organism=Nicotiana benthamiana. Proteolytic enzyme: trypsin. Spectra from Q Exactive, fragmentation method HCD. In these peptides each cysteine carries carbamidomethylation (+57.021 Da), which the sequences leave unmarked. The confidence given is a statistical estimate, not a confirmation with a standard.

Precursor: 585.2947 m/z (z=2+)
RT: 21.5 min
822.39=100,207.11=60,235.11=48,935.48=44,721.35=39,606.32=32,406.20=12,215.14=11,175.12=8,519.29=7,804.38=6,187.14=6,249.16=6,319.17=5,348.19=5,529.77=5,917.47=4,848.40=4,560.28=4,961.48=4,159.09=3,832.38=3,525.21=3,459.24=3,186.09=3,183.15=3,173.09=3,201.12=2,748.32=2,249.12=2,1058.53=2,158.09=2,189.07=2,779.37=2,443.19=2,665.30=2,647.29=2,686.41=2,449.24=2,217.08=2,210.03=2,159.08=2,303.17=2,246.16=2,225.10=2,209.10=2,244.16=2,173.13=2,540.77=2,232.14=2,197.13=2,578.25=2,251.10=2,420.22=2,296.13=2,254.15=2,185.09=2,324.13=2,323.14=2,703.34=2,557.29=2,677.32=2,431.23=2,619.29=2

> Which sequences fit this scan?
AYITDSLSSGR - 0.99

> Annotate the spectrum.
175.12  y(1)+
232.14  y(2)+
319.17  y(3)+
406.20  y(4)+
519.29  y(5)+
606.32  y(6)+
721.35  y(7)+
822.39  y(8)+
935.48  y(9)+
235.11  b(2)+
348.19  b(3)+
449.24  b(4)+
158.09  y(1)-NH3+
703.34  y(7)-H2O+
804.38  y(8)-H2O+
917.47  y(9)-H2O+
459.24  y(9)-H2O++
540.77  y(10)-H2O++
431.23  b(4)-H2O+
207.11  a(2)+
173.13  SL-CO internal
187.14  IT-CO internal
197.13  IT-H2O internal
201.12  SL internal
215.14  IT internal
217.08  TD internal

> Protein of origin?
Protein TIC110, chloroplastic (LOC104236906, A0A1U7XRZ6, Nicotiana sylvestris), residues 299 to 309 (not unique: other genes encoding it, 4).